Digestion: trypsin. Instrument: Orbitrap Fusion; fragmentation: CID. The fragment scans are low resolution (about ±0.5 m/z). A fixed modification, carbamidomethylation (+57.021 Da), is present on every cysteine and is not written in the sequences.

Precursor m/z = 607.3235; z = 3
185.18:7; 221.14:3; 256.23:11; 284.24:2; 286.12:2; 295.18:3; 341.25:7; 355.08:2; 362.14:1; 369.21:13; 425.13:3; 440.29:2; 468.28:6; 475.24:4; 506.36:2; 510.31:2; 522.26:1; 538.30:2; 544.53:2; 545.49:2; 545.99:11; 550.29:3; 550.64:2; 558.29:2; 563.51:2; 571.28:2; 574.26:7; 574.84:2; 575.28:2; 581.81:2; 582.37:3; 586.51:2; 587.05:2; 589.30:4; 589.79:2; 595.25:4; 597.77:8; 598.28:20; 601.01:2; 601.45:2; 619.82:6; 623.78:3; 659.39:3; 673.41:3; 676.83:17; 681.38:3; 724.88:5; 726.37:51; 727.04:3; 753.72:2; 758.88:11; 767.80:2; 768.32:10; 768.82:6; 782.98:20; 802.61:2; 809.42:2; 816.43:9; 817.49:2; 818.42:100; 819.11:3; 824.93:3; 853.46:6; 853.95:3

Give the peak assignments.
y15++ = 818.42 | y13++ = 726.37 | y14++ = 782.98 | y12++ = 676.83 | b4 = 369.21 | b3 = 256.23 | y15+++ = 545.99 | b2 = 185.18 | y5 = 574.26 | y11++ = 619.82 | b5 = 468.28 | y4 = 475.24 | b6 = 582.37

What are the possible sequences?
AIAIVNPTTHEVVNADR [almost certain, 99%]

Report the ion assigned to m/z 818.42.
For m/z 818.42, the assignment is y15++: the last 15 residues (AIVNPTTHEVVNADR), charge 2+.

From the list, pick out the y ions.
y4, y5, y11, y12, y13, y14 and y15.

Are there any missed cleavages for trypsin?
Count: 0.